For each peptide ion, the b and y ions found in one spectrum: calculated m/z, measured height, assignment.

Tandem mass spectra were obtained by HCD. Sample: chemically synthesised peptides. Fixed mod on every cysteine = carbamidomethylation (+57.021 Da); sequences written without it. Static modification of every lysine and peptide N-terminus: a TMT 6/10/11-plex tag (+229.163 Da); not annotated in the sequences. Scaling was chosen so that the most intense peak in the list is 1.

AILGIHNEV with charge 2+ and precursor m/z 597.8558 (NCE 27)
301.207=0.020 b1
361.172=0.070 y3
414.291=0.030 b2
417.774=0.390 b6++
474.795=0.530 b7++
498.231=0.160 y4
527.375=0.040 b3
539.316=1.000 b8++
584.397=0.100 b4
668.336=0.020 y6
697.481=0.300 b5
834.540=0.090 b6

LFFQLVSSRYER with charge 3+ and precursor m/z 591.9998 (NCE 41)
175.119=1.000 y1
304.162=0.050 y2
312.167=0.030 y4++
343.254=0.360 b1
355.683=0.060 y5++
399.199=0.030 y6++
448.733=0.030 y7++
467.225=0.140 y3
490.323=0.830 b2
505.275=0.050 y8++
637.391=0.530 b3
642.838=0.110 y10++
716.373=0.200 y11++
765.450=0.560 b4
797.390=0.070 y6
800.440=0.120 b11++
878.534=0.140 b5
896.458=0.060 y7
977.602=0.030 b6
1009.543=0.030 y8

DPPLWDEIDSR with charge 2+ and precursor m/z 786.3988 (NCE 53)
175.119=0.370 y1
262.151=1.000 y2
345.197=0.610 b1
377.178=0.030 y3
442.250=0.160 b2
490.262=0.020 y4
539.303=0.030 b3
619.305=0.040 y5
652.387=0.040 b4

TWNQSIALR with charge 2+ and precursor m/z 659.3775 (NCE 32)
175.119=1.000 y1
288.203=0.090 y2
331.218=0.480 b1
359.240=0.120 y3
472.324=0.040 y4
517.297=0.180 b2
559.356=0.120 y5
631.340=0.230 b3
687.415=0.140 y6
759.399=0.240 b4
801.458=0.300 y7
846.431=0.510 b5
959.515=0.320 b6
987.537=0.570 y8
1030.552=0.640 b7
1143.636=0.370 b8

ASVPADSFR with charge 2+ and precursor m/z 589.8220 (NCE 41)
175.119=0.590 y1
301.207=0.250 b1
322.187=0.070 y2
388.239=0.690 b2
409.219=1.000 y3
487.308=0.730 b3
524.246=0.040 y4
584.361=0.020 b4
595.283=0.020 y5
655.398=0.090 b5
692.336=0.270 y6
770.425=0.340 b6
791.405=0.040 y7
857.457=0.080 b7
878.437=0.120 y8

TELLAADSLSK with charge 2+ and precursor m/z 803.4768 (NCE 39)
331.218=0.280 b1
376.276=0.370 y1
460.260=1.000 b2
463.308=0.440 y2
573.345=0.820 b3
576.392=0.150 y3
663.424=0.770 y4
686.429=0.630 b4
757.466=0.490 b5
778.451=0.300 y5
828.503=0.180 b6
849.488=0.320 y6
920.525=0.420 y7
943.530=0.440 b7
1030.562=0.160 b8
1033.609=0.210 y8
1143.646=0.070 b9
1146.693=0.160 y9
1275.736=0.080 y10